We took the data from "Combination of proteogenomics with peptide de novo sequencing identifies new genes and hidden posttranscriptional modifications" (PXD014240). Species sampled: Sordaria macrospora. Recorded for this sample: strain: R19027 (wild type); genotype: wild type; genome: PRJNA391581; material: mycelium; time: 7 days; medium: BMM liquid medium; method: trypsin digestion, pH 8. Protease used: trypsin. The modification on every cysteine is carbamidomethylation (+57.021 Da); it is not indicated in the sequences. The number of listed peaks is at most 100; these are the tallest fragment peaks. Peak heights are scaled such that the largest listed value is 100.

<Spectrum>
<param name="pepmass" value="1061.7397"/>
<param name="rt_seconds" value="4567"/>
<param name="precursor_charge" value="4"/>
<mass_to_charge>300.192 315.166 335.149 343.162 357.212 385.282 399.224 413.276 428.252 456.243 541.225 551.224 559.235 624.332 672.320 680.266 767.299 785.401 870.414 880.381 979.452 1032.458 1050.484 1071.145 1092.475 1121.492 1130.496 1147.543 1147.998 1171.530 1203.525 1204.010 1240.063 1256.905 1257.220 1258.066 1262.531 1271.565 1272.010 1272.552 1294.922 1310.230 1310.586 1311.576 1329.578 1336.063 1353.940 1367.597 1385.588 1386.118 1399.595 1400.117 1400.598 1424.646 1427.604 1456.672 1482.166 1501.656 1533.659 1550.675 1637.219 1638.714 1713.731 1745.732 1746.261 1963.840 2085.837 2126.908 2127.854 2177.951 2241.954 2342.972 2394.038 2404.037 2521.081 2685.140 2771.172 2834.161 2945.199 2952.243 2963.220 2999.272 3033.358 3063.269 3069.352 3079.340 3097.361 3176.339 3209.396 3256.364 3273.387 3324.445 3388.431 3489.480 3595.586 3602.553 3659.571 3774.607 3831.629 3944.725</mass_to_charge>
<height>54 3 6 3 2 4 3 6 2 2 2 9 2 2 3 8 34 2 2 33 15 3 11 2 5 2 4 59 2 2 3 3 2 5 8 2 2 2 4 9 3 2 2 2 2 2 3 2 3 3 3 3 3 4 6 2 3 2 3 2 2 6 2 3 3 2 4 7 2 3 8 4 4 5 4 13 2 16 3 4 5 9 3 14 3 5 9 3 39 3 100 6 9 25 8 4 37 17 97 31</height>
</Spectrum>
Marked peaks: b(3) (300.192) | y(2) (335.149) | internal-IGN(deam)G (343.162) | internal-LIGN(deam) (399.224) | b(4) (413.276) | y(4) (551.224) | b(7)-H2O (624.332) | y(5) (680.266) | y(6) (767.299) | y(7) (880.381) | y(8) (979.452) | y(9)-H2O (1032.458) | y(9) (1050.484) | y(20)^2 (1121.492) | y(10)-NH3 (1130.496) | y(10) (1147.543) | y(22)-H2O^2 (1262.531) | y(22)^2 (1271.565) | y(11) (1310.586) | y(23)^2 (1336.063) | y(12) (1367.597) | y(13) (1424.646) | y(28)^2 (1637.219) | y(35)-H2O^2 (1963.840) | y(19) (2085.837) | y(20)-CH4SO (2177.951) | y(20) (2241.954) | y(24) (2834.161) | y(25)-NH3 (2945.199) | y(26)-CH4SO (2999.272) | y(26) (3063.269) | b(28)-H2O (3079.340) | b(28) (3097.361) | y(27) (3176.339) | y(28)-NH3 (3256.364) | y(28) (3273.387) | y(29)-CH4SO (3324.445) | y(29) (3388.431) | y(30) (3489.480) | y(32)-CH4SO (3595.586) | y(31) (3602.553) | y(32) (3659.571) | y(33) (3774.607) | y(34) (3831.629) | y(35) (3944.725)
Shortlist:
1) SVLIGN(deam)GLTDPLTQYEHYRPM(ox)ACGEGGYPAVLSESECR: highly likely, 90%
Modified residues: deamidation on N6 and oxidation on M21
Chemical formula: C181H279N49O63S3
Matched intensity: 75%
Cleavages seen: 26 of 37
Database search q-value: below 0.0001
Species: Sordaria macrospora
Observed mass: 4242.930 Da
Order not fixed by the main ion series: S1-L3, T13-Q14, H17-Y18, P20-E25, S35-E36, C37-R38